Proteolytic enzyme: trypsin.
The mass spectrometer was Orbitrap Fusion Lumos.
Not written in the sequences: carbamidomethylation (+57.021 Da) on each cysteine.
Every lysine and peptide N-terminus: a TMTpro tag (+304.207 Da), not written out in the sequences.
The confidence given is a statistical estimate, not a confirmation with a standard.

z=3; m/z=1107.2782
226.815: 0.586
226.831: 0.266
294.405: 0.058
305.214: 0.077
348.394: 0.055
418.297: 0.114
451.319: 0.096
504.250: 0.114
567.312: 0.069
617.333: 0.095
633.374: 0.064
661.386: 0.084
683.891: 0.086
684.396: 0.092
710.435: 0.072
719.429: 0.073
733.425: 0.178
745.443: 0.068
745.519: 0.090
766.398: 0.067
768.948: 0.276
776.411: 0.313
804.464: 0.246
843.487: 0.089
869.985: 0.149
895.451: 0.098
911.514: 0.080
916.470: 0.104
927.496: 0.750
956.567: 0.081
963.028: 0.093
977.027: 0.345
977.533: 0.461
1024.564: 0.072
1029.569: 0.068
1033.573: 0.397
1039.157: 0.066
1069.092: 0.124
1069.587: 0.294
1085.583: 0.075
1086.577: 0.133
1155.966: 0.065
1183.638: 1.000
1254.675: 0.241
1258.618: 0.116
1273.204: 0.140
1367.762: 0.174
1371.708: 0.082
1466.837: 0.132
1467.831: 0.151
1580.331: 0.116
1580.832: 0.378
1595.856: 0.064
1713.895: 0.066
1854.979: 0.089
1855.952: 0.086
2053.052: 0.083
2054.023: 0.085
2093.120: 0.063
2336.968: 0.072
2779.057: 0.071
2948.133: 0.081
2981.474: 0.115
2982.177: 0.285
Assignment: LNEDGKTVAAMDVLAPGIGEIIGGSQR [99%]
Mods: only the fixed ones
Calculated mass: 3318.8103 Da
Precursor mass error: +0.8 ppm
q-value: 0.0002
Neutral mass: 3318.813 Da
Order taken from the database: N2-E3, G5-K6, G19-I21, G23-R27
Assigned peaks:
504.250,y(5)
617.333,y(6)
916.470,y(9)
1029.569,y(10)
1086.577,y(11)
1183.638,y(12)
1254.675,y(13)
1367.762,y(14)
1466.837,y(15)
1854.979,y(19)
977.533,y(20)++
418.297,b(1)
661.386,b(3)
776.411,b(4)
633.374,b(6)++
683.891,b(7)++
733.425,b(8)++
768.948,b(9)++
804.464,b(10)++
869.985,b(11)++
927.496,b(12)++
977.027,b(13)++
1033.573,b(14)++
1069.092,b(15)++
1024.564,b(14)-H2O++
567.312,int. PGIGEI
305.214,cleaved tag
684.396,b(7)++ 13C
1069.587,b(15)++ 13C
1467.831,y(15) 13C